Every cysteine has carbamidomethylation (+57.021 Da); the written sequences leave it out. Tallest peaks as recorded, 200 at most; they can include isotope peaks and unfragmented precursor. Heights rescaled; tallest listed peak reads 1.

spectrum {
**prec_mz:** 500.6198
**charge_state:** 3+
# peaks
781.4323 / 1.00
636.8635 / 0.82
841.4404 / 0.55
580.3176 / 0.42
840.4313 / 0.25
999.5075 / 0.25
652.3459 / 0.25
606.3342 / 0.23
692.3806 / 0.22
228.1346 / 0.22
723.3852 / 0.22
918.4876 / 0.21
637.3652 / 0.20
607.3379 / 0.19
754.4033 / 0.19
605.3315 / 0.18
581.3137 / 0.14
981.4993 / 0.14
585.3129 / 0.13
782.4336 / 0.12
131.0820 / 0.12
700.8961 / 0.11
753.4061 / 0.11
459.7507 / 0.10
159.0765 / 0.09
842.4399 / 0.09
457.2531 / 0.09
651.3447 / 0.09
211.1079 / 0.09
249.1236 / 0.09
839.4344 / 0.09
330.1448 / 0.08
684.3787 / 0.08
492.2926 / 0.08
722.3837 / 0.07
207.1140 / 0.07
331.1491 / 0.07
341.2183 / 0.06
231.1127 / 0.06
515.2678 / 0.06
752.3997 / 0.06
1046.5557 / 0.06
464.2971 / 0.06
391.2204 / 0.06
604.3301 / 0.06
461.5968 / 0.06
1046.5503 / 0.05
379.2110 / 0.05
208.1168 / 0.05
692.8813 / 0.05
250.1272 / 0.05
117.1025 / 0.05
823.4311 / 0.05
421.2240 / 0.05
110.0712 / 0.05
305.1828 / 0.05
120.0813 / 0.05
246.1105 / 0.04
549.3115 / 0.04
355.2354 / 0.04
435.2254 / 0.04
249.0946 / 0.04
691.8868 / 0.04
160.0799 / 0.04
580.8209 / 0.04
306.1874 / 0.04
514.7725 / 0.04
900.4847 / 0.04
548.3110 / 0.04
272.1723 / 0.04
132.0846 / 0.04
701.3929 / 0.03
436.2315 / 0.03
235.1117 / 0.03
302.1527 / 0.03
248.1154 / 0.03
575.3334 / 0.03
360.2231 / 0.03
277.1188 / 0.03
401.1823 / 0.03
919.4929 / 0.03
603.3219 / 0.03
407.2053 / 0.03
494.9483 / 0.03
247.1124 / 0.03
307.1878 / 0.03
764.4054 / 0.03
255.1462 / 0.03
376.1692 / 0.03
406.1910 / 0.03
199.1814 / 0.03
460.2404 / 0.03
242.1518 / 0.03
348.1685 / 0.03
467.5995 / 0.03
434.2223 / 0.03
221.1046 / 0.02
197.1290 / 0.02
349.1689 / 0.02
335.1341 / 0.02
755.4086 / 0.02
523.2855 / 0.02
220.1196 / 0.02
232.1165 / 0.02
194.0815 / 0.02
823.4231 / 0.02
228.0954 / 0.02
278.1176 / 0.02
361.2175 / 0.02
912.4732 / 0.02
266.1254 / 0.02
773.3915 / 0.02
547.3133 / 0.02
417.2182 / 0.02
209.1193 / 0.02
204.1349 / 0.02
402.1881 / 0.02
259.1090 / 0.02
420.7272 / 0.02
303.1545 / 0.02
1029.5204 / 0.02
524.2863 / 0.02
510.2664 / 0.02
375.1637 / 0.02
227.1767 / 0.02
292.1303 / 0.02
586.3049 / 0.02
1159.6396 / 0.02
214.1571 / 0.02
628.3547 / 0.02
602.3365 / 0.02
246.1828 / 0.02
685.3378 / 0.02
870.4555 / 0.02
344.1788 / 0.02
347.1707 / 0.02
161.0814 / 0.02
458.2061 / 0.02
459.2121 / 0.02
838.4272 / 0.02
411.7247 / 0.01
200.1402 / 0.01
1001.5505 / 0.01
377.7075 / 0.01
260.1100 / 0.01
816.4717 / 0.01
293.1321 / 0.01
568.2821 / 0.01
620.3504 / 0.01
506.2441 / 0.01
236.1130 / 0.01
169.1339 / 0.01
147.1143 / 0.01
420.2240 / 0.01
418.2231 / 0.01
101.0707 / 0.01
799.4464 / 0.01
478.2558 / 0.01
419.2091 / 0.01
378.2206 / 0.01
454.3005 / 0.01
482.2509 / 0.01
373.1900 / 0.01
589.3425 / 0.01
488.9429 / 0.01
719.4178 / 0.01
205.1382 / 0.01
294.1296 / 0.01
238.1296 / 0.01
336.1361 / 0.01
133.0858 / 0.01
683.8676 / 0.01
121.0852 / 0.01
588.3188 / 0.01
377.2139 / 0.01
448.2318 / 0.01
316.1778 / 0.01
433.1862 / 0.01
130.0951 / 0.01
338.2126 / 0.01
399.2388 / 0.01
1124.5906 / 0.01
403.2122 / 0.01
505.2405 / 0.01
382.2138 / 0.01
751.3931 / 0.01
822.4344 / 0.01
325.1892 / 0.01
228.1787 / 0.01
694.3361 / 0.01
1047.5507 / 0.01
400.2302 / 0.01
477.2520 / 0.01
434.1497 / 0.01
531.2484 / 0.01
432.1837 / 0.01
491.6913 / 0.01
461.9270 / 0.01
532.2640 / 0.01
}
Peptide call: VQLLQHPVQGQPR
P(correct): 99%
Molecular formula: C66H110N22O18
Precursor mass error: +0.5 ppm
Intensity explained: 45%
Backbone bonds with an ion: 11 of 12
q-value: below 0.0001
Identified fragments: [(272.17, "y_2"), (400.23, "y_3"), (457.25, "y_4"), (585.31, "y_5"), (684.38, "y_6"), (781.43, "y_7"), (391.22, "y_7 2+"), (918.49, "y_8"), (459.75, "y_8 2+"), (1046.55, "y_9"), (1159.64, "y_10"), (580.32, "y_10 2+"), (636.86, "y_11 2+"), (700.90, "y_12 2+"), (467.60, "y_12 3+"), (228.13, "b_2"), (341.22, "b_3"), (454.30, "b_4"), (719.42, "b_6"), (816.47, "b_7"), (255.15, "y_2-NH3"), (568.28, "y_5-NH3"), (764.41, "y_7-NH3"), (1029.52, "y_9-NH3"), (515.27, "y_9-NH3 2+"), (628.35, "y_11-NH3 2+"), (692.38, "y_12-NH3 2+"), (211.11, "b_2-NH3"), (799.45, "b_7-NH3"), (606.33, "b_11-NH3 2+"), (200.14, "a_2"), (494.95, "prec-NH3 3+"), (169.13, "int PV-CO"), (197.13, "int PV"), (199.18, "int LL-CO"), (214.16, "int QL-CO"), (227.18, "int LL"), (238.13, "int QH-CO"), (242.15, "int QL"), (266.13, "int QH"), (325.19, "int PVQ"), (355.24, "int QLL"), (379.21, "int LQH"), (492.29, "int LLQH"), (510.27, "int PVQGQ"), (101.07, "Imm-Q"), (110.07, "Imm-H"), (580.82, "y_10 2+ isotope"), (637.37, "y_11 2+ isotope"), (692.88, "y_12-NH3 2+ isotope"), (701.39, "y_12 2+ isotope"), (782.43, "y_7 isotope"), (919.49, "y_8 isotope"), (1047.55, "y_9 isotope")]

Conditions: organism=Sus scrofa domesticus. Recorded for this sample: material: spermatozoa. The enzyme used for digestion was trypsin. Run on TripleTOF 5600.